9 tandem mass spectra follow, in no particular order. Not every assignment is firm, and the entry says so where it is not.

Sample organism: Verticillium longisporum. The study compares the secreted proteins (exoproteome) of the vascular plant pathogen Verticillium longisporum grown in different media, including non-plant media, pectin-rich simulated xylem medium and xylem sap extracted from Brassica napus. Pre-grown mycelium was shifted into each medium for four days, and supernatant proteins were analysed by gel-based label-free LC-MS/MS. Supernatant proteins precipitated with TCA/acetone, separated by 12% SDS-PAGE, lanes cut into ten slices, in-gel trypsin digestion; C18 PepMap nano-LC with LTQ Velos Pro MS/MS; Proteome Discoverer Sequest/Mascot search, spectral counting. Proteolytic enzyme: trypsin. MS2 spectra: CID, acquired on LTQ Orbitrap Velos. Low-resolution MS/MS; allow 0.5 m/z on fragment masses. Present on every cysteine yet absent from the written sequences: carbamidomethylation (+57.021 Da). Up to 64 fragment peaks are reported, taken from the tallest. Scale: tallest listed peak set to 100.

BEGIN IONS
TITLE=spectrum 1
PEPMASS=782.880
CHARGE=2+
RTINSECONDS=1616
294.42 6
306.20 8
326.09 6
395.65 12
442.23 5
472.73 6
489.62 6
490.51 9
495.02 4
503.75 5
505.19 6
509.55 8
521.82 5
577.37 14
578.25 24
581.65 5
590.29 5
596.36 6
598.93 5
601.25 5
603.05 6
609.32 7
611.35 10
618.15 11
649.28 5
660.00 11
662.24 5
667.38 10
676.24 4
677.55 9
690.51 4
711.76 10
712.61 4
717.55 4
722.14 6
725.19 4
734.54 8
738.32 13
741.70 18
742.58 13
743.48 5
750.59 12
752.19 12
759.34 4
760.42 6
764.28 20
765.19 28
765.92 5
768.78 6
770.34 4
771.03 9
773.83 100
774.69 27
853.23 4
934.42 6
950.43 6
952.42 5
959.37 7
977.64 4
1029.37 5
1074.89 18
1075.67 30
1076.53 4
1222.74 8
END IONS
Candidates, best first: none found

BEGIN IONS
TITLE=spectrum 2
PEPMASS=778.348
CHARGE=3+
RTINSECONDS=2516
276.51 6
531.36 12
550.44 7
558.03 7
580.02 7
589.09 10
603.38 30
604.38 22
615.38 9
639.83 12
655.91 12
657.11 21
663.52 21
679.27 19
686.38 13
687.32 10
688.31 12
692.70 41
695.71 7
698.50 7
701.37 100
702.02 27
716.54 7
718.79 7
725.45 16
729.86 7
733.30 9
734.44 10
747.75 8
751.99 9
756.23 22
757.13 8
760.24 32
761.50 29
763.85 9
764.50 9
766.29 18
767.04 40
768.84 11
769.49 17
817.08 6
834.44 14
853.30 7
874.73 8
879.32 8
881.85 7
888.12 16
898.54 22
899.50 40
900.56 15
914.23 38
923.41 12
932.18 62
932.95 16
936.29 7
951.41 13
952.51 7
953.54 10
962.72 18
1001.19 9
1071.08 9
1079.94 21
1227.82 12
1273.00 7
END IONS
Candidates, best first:
- ATWEAETE[Methyl]PGADVQTDEQWR [low]
- ATWEAE[Methyl]TEPGADVQTDEQWR [very low]
- ATWE[Methyl]AETEPGADVQTDEQWR [very low]
Same sequence; the site is what is uncertain.
Ion assignments, taking the likeliest candidate:
mz,ion
531.36,y8 2+ or a5
589.09,y9 2+
686.38,b13 2+
688.31,b6
701.37,y12 2+
733.30,y5
834.44,y6
888.12,y15 2+
914.23,b17-H2O 2+
932.18,b8
962.72,y7
1071.08,b19-H2O 2+
1079.94,b19 2+

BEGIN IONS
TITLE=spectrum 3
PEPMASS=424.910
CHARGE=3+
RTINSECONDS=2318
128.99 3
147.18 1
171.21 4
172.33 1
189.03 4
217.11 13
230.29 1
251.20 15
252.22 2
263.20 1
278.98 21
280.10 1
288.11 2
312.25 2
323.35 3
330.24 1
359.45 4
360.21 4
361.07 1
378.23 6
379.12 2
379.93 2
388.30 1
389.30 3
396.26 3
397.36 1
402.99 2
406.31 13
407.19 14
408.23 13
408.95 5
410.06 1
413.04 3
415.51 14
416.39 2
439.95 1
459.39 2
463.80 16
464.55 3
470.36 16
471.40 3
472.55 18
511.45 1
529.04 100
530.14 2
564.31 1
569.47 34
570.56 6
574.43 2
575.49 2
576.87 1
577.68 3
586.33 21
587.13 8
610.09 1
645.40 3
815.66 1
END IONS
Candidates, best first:
- TN[Deamidated]IQGIADALKK [high]
Modifications: deamidation on N2
Share of listed intensity explained: 40%
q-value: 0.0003
Order not fixed by the main ion series: Q4-G5, A7-D8, A9-K12
Ion assignments:
mz,ion
189.03,a2
217.11,b2
312.25,b3-H2O
323.35,y6 2+
379.93,y7 2+
459.39,y4
472.55,y9 2+
529.04,y10 2+
586.33,y11 2+
645.40,y6

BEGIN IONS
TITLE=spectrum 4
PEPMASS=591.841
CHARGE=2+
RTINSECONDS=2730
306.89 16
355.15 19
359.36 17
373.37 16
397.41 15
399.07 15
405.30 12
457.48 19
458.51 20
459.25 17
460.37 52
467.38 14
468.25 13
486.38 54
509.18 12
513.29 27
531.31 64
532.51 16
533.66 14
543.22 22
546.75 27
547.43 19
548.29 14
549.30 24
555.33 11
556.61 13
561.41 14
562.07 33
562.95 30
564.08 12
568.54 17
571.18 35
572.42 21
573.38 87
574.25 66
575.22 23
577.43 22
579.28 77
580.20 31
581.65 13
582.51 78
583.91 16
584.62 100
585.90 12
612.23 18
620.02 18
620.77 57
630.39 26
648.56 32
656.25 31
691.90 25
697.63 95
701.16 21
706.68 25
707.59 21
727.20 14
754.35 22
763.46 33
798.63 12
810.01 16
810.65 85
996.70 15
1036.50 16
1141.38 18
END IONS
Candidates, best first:
- N[Deamidated]AGEIIPQVIK [high]
Modifications: deamidation on N1
Share of listed intensity explained: 22%
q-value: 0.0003
Order not fixed by the main ion series: N1-A2, G3-E4, P7-Q8, V9-K11
Ion assignments:
mz,ion
355.15,b4-H2O
359.36,y3
373.37,b4
486.38,b5
584.62,y5
697.63,y6
810.65,y7
996.70,y9

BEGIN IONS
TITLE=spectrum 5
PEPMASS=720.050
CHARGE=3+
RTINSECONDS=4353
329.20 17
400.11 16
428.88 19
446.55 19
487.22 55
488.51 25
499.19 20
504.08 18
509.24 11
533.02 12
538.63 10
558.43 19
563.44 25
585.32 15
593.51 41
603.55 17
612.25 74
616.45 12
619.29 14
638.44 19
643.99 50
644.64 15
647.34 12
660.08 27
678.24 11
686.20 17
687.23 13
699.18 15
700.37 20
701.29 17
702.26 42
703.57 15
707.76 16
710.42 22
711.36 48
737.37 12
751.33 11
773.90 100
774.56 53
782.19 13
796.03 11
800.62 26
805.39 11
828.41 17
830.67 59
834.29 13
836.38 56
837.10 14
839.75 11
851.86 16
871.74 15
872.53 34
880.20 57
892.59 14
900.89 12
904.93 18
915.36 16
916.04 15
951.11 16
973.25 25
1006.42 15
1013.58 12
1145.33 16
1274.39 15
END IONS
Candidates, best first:
- [Formyl]-SAAAAVLFLTDITGIQAPENK [fairly high]
Modifications: formylation on the N-terminus
Share of listed intensity explained: 47%
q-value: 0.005
Order not fixed by the main ion series: S1-A3, D11-T13, G14-I15, P18-N20
Ion assignments:
mz,ion
329.20,b4
400.11,b5
428.88,y8 2+
487.22,y4
499.19,b6
558.43,y5
593.51,y11 2+
612.25,b7
643.99,y12 2+
686.20,y6
700.37,y13 2+
773.90,y14 2+
830.67,y15 2+
836.38,b17 2+
872.53,b9
880.20,y16 2+
915.36,y17 2+
951.11,y18 2+
1006.42,b20 2+

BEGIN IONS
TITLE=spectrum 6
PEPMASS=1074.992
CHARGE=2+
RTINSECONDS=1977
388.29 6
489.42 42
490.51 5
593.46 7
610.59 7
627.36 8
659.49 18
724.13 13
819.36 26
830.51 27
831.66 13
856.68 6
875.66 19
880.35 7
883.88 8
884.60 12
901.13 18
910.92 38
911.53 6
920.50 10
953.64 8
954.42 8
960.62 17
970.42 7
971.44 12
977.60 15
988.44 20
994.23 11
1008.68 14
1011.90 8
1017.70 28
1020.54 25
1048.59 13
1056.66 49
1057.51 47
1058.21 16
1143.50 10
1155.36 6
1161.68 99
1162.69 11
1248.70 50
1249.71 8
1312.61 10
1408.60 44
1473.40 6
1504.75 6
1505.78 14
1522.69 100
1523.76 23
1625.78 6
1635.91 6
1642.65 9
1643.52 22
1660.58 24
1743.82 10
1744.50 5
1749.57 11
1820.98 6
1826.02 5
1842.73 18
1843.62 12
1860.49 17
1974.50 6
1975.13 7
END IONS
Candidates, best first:
- NN[Deamidated]VANINCSPSGTCGITVNR [low]
- N[Deamidated]NVANINCSPSGTCGITVNR [low]
Same sequence; the site is what is uncertain.
Ion assignments, taking the likeliest candidate:
mz,ion
388.29,y3
489.42,y4
490.51,y4 isotope
627.36,b6
659.49,y6
819.36,y7
875.66,y16 2+
884.60,b8-NH3
901.13,b8
910.92,y17 2+
920.50,y8
970.42,b9-H2O
971.44,b9-NH3
977.60,y9
988.44,b9
1143.50,y11-H2O
1155.36,b11-NH3
1161.68,y11
1162.69,y11 isotope
1248.70,y12
1249.71,y12 isotope
1312.61,b13-H2O
1408.60,y13
1473.40,b14-NH3
1504.75,y14-H2O
1505.78,y14-NH3
1522.69,y14
1523.76,y14 isotope
1635.91,y15
1642.65,b16-H2O
1660.58,b16
1743.82,b17-H2O
1749.57,y16
1820.98,y17
1842.73,b18-H2O
1843.62,b18-H2O isotope
1975.13,b19

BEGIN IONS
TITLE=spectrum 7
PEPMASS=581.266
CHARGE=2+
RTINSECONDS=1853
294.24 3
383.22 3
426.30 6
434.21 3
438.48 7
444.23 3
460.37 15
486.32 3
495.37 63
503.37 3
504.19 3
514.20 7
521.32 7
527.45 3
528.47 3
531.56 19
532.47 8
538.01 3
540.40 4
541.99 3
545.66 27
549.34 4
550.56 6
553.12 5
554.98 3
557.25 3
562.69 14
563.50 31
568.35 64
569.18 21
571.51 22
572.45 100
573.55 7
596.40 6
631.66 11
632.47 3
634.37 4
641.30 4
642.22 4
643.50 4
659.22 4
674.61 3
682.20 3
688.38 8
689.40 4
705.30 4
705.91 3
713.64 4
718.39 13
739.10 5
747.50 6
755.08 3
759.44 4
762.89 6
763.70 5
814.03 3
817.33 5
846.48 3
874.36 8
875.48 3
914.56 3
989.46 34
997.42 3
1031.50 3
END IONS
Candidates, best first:
- ATN[Deamidated]GVM[Oxidation]NYFK [high]
Modifications: deamidation on N3 and oxidation on M6
Share of listed intensity explained: 46%
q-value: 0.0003
Order not fixed by the main ion series: G4-V5, F9-K10
Ion assignments:
mz,ion
294.24,y2
426.30,b5-H2O
444.23,b5
495.37,y8 2+
545.66,y9 2+
571.51,y4
572.45,precursor-H2O 2+
688.38,b7-NH3
689.40,b7-NH3 isotope
705.30,b7
718.39,y5
874.36,y7
875.48,y7 isotope
989.46,y8
997.42,b9-H2O

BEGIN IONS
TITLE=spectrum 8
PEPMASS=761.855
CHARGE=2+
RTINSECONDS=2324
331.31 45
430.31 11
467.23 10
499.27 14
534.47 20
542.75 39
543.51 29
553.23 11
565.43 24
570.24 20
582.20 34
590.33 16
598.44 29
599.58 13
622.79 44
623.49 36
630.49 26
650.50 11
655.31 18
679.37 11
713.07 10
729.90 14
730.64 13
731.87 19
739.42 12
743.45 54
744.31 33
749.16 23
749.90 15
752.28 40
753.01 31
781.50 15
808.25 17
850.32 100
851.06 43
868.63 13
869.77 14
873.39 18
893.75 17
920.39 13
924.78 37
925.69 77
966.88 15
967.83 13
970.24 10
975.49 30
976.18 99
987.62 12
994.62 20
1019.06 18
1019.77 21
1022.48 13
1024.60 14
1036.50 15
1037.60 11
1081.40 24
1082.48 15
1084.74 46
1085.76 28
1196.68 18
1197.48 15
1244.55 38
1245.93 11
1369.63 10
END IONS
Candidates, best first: no confident match

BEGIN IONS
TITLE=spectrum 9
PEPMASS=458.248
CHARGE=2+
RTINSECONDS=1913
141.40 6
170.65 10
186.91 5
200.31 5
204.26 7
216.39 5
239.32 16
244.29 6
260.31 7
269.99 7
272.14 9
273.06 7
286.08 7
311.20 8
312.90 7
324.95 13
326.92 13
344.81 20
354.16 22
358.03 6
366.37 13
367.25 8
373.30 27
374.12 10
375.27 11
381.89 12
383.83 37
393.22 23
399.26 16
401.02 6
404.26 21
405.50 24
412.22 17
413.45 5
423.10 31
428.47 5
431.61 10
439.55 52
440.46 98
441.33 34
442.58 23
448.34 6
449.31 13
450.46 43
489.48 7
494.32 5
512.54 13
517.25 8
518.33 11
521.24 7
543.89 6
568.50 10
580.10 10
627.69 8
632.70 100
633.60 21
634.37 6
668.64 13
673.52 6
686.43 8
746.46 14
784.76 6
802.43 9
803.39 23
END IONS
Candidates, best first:
- LGIN[Deamidated]INDR [fairly high]
Modifications: deamidation on N4
Share of listed intensity explained: 23%
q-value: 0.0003
Order not fixed by the main ion series: N6-R8
Ion assignments:
mz,ion
373.30,y6 2+
399.26,b4
404.26,y3
449.31,precursor-H2O 2+
494.32,b5-H2O
512.54,b5
517.25,y4
632.70,y5
633.60,y5 isotope
802.43,y7